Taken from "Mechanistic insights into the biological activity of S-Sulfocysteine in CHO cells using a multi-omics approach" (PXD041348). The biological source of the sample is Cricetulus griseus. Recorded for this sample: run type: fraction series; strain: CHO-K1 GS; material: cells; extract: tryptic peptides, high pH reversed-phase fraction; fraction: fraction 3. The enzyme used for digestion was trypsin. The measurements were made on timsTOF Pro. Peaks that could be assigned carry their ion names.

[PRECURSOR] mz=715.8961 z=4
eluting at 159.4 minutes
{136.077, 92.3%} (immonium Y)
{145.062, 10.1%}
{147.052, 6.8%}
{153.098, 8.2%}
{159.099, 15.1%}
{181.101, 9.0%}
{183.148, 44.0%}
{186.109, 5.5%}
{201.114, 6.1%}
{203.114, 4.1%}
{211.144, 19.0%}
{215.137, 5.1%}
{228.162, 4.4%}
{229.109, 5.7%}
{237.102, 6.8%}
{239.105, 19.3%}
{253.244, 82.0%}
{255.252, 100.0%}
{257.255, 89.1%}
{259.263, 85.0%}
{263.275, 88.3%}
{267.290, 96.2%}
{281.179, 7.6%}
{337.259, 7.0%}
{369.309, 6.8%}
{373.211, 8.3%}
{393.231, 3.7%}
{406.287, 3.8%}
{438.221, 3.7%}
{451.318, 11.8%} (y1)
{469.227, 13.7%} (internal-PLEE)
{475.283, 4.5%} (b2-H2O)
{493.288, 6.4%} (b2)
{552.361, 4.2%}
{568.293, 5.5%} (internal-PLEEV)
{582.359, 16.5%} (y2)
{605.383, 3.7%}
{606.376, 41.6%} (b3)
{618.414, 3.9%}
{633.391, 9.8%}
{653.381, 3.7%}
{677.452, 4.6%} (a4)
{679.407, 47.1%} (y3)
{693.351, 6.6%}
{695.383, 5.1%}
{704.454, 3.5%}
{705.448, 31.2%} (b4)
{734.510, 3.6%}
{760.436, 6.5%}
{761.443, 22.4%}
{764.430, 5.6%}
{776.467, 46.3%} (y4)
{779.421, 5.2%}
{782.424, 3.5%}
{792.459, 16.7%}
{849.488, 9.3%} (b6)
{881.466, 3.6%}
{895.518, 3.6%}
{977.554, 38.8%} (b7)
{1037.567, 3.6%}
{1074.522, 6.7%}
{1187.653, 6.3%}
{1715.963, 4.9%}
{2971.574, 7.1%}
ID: [TMTpro]-TSLVSGQPLEEVITYYPPMK[TMTpro]
Assignment confidence: 90%
Lower-ranked matches: nothing close
Modified residues: a TMTpro tag on the N-terminus and a TMTpro tag on K20; Formula: C119[13C]14H212N24[15N]4O38S; Calculated mass: 2859.5589 Da; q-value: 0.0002; Taxon: Cricetulus griseus; Residues the ladder does not order: T1-S2, S5-G6, P8-Y16